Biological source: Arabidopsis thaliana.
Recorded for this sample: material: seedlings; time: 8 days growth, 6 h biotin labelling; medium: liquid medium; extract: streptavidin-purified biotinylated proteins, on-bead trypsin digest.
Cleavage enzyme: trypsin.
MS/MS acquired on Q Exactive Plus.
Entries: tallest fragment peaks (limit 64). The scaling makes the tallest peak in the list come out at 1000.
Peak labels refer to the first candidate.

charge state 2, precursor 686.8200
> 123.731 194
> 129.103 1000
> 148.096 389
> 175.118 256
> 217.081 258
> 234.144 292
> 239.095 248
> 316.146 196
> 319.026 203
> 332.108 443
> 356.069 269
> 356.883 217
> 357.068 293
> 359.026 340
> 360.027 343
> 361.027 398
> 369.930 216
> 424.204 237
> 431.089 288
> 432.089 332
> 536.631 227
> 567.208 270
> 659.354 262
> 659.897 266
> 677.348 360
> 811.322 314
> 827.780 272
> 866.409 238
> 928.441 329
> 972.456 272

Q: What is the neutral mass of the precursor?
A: 1371.625 Da, where the mass equals 2 times (m/z − 1.00728).

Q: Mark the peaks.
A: 234.14 y_2 +SK | 677.35 y_6 | 928.44 y_8 +NH | 217.08 b_2 +SE | 332.11 b_3 +D | 811.32 b_7 | 129.10 y_1-H2O

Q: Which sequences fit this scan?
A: SEDLNHDQLSSK
Estimated confidence: 99%